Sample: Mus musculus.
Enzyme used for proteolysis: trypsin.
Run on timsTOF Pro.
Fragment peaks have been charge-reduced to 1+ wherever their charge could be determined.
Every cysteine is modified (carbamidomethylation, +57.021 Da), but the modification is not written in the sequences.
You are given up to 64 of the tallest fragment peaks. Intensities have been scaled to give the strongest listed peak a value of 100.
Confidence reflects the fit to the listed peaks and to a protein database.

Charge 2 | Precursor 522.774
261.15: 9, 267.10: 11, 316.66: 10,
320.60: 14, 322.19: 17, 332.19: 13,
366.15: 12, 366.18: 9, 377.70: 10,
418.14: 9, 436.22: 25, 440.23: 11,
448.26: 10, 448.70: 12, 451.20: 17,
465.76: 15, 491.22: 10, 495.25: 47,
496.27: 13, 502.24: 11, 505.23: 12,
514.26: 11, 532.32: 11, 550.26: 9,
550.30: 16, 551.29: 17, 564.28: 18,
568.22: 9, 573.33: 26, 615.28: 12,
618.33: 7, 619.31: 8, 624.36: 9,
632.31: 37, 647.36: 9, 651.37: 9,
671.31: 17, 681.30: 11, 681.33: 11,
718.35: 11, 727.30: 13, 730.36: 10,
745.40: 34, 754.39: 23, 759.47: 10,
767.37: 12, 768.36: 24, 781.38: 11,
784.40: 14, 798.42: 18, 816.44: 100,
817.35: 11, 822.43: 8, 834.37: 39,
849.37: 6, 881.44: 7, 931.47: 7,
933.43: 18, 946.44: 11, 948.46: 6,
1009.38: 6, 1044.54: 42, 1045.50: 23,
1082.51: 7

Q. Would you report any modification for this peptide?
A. Negative.

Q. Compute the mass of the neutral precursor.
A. The calculation (m/z − 1.00728) × 2 returns 1043.533 Da.

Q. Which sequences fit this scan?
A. {"DIALHYANK": "99%"}

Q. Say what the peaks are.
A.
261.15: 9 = y2, 267.10: 11 = unknown, 316.66: 10 = y5(2+),
320.60: 14 = unknown, 322.19: 17 = internal-ALH, 332.19: 13 = y3,
366.15: 12 = unknown, 366.18: 9 = unknown, 377.70: 10 = unknown,
418.14: 9 = unknown, 436.22: 25 = unknown, 440.23: 11 = unknown,
448.26: 10 = unknown, 448.70: 12 = unknown, 451.20: 17 = unknown,
465.76: 15 = unknown, 491.22: 10 = unknown, 495.25: 47 = y4,
496.27: 13 = unknown, 502.24: 11 = unknown, 505.23: 12 = unknown,
514.26: 11 = parent-17(2+), 532.32: 11 = unknown, 550.26: 9 = unknown,
550.30: 16 = b5, 551.29: 17 = unknown, 564.28: 18 = unknown,
568.22: 9 = unknown, 573.33: 26 = unknown, 615.28: 12 = y5-17,
618.33: 7 = unknown, 619.31: 8 = unknown, 624.36: 9 = unknown,
632.31: 37 = y5, 647.36: 9 = unknown, 651.37: 9 = unknown,
671.31: 17 = unknown, 681.30: 11 = unknown, 681.33: 11 = unknown,
718.35: 11 = unknown, 727.30: 13 = unknown, 730.36: 10 = unknown,
745.40: 34 = y6, 754.39: 23 = unknown, 759.47: 10 = unknown,
767.37: 12 = unknown, 768.36: 24 = unknown, 781.38: 11 = unknown,
784.40: 14 = b7, 798.42: 18 = unknown, 816.44: 100 = y7,
817.35: 11 = unknown, 822.43: 8 = unknown, 834.37: 39 = unknown,
849.37: 6 = unknown, 881.44: 7 = unknown, 931.47: 7 = unknown,
933.43: 18 = unknown, 946.44: 11 = unknown, 948.46: 6 = unknown,
1009.38: 6 = unknown, 1044.54: 42 = parent, 1045.50: 23 = unknown,
1082.51: 7 = unknown

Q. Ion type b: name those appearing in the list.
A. b5 and b7.

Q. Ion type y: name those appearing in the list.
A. y2, y3, y4, y5, y6 and y7.